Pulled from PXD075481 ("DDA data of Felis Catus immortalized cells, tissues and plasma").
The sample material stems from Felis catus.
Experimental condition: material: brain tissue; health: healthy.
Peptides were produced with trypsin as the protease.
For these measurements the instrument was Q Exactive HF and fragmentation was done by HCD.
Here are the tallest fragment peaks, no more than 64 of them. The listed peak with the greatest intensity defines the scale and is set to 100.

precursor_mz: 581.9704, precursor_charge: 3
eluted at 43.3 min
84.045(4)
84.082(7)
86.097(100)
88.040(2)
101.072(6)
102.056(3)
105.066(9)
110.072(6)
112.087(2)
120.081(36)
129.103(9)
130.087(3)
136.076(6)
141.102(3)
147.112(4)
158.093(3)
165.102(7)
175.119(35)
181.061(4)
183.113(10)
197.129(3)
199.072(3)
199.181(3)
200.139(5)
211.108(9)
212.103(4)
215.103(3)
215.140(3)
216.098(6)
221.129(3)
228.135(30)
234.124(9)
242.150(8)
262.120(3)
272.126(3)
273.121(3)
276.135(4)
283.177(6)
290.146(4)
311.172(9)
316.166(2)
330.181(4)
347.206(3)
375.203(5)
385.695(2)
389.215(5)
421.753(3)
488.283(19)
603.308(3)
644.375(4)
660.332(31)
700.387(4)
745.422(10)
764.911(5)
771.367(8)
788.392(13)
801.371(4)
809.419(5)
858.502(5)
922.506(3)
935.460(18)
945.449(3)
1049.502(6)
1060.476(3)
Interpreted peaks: 175.119: y1 | 421.753: y9++ | 700.387: y14++ | 764.911: y15++ | 216.098: b2 | 158.093: y1-NH3 | 199.072: b2-NH3 | 84.045: imm. E-H2O | 86.097: imm. L/I | 101.072: imm. Q | 102.056: imm. E | 112.087: imm. R-NH3
Rank 1: SQESEELVVAGGGGLRR
Confidence: 90%
Molecular formula: C71H122N24O27
Error: -1.0 ppm
Protein match: Piccolo presynaptic cytomatrix protein (PCLO, A0ABI7YPI8)
Residues: 1655-1671
Species: Felis catus
Precursor neutral mass: 1742.889 Da
Residues whose order the peaks leave open: S1-Q2, S4-V8, V9-R16
Likely interfering peptide: INFQGDVVDR (2+), giving 228.135: b2 | 290.146: y2 | 375.203: b3 | 389.215: y3 | 488.283: y4 | 603.308: y5 | 660.332: y6 | 788.392: y7 | 935.460: y8 | 1049.502: y9